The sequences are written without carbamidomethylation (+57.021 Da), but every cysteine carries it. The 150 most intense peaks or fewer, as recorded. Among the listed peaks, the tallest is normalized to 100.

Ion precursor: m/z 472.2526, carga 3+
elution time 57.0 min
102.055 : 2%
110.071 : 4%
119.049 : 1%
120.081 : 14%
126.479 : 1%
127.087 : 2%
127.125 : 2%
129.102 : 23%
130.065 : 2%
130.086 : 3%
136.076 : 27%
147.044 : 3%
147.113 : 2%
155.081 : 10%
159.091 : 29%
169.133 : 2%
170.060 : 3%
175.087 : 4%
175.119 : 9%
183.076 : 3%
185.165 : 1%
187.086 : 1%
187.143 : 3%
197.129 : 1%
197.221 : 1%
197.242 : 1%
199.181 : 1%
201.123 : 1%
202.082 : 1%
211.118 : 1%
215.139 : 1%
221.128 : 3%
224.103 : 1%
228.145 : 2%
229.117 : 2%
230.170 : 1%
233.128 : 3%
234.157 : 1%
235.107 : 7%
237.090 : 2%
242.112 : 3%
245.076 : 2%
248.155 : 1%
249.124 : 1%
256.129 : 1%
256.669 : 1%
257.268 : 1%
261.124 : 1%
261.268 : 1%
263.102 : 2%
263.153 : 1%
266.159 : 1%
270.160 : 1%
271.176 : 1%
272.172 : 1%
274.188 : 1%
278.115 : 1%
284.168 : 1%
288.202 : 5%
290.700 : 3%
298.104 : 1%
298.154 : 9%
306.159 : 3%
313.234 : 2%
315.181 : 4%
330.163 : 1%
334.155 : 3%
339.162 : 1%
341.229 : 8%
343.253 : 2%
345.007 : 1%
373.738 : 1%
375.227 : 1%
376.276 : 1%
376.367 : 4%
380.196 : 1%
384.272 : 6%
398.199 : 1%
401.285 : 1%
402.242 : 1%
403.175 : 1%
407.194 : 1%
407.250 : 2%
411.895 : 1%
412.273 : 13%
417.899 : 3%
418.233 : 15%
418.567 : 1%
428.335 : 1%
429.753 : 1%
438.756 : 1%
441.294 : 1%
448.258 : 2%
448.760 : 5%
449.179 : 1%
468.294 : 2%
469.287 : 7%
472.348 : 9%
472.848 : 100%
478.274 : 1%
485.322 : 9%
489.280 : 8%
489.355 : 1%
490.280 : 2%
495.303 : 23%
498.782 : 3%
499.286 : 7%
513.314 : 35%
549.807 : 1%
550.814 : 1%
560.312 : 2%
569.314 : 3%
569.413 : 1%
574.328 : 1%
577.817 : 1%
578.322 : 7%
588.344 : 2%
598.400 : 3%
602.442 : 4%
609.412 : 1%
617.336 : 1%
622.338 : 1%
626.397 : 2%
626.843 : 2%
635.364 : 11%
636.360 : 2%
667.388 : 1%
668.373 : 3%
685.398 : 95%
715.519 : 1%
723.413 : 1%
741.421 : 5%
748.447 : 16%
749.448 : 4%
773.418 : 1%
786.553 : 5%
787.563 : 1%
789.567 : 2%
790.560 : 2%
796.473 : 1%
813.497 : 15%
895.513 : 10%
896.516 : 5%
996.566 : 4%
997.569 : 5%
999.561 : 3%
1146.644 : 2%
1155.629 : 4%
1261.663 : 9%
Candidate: YPGTTFID(-h2o)HLLR
Certainty: 0.60
Other contenders: none of these (0.40)
Measured neutral mass: 1413.736 Da
Annotation: 110.071 H immonium, 120.081 F immonium, 136.076 Y immonium, 175.119 y1, 233.128 a2, 261.124 b2, 271.176 y2-NH3, 288.202 y2, 401.285 y3, 417.899 y11 3+, 448.258 y7 2+, 498.782 y8 2+, 569.314 y10-NH3 2+, 577.817 y10 2+, 617.336 y11-H2O 2+, 635.364 y5, 748.447 y6, 749.448 y6 isotope, 895.513 y7, 896.516 y7 isotope, 996.566 y8, 997.569 y8 isotope

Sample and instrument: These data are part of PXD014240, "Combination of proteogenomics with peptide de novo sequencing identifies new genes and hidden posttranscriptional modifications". The sample was obtained from Sordaria macrospora. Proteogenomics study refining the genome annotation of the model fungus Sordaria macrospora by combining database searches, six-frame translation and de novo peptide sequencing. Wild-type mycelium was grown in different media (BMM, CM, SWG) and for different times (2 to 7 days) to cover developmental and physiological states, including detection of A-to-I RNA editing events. Sample details: strain: R19027 (wild type); genotype: wild type; genome: PRJNA391581; material: mycelium; time: 7 days; medium: BMM liquid medium; method: trypsin digestion, pH 8. The digestion used trypsin.